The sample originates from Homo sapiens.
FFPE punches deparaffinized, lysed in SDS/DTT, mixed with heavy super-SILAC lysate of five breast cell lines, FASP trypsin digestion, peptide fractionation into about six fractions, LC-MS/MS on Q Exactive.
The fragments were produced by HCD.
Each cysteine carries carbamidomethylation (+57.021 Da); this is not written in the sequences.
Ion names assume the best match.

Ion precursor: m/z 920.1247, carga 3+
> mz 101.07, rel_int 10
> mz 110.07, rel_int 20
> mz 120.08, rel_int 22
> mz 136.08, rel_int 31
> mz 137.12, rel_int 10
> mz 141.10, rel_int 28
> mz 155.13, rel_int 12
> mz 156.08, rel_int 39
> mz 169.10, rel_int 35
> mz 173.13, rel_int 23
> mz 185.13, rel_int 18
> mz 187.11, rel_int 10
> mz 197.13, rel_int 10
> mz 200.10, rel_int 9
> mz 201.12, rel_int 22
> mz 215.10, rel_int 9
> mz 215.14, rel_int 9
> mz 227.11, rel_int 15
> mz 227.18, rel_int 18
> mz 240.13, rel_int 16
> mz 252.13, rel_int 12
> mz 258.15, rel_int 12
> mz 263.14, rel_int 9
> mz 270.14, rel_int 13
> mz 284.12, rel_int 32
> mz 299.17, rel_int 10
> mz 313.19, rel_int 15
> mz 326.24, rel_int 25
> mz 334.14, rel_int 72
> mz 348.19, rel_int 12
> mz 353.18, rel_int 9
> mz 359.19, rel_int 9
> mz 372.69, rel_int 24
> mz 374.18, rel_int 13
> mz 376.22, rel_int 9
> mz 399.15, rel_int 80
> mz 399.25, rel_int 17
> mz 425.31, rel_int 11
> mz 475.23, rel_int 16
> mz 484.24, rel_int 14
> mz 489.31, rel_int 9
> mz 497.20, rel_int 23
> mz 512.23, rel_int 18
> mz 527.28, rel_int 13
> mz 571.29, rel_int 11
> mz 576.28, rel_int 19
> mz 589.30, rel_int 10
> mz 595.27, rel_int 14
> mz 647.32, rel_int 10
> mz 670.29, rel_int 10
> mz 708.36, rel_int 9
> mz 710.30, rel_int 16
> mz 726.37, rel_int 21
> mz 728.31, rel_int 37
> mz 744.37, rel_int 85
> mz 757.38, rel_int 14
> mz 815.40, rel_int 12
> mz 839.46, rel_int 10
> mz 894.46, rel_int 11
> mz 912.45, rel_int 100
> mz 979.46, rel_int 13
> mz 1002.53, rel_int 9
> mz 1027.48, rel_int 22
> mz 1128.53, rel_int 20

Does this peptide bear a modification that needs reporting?
No reportable modification.

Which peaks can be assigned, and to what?
156.08 y1, 227.11 y2, 374.18 y3, 475.23 y4, 576.28 y5, 647.32 y6, 744.37 y7, 372.69 y7++, 815.40 y8, 912.45 y9, 1027.48 y10, 1128.53 y11, 258.15 b3, 359.19 b4, 240.13 b3-H2O, 527.28 b6-H2O, 839.46 b9-H2O, 141.10 internal PA-CO, 169.10 internal PA, 173.13 internal SI-CO, 185.13 internal AI, 187.11 internal SV, 197.13 internal VP, 200.10 internal QA, 201.12 internal SI, 215.14 internal IT, 252.13 internal PAT-H2O, 263.14 internal YV, 270.14 internal PAT, 284.12 internal PAD, 299.17 internal VQA, 313.19 internal QAI, 348.19 internal AIY, 376.22 internal IYV, 399.15 internal PADD, 512.23 internal PADDL, 589.30 internal PATTFA, 101.07 Imm-Q, 110.07 Imm-H, 120.08 Imm-F, 136.08 Imm-Y

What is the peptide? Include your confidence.
GSITSVQAIYVPADDLTDPAPATTFAH - confident, 99%

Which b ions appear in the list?
b3 and b4.

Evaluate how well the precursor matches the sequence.
Calc. m/z 920.1239, error +0.9 ppm.

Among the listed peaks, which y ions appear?
y1, y2, y3, y4, y5, y6, y7, y8, y9, y10 and y11.

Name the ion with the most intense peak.
Assignment for m/z 912.45: y9, i.e. the last 9 residues (PAPATTFAH), charge 1+.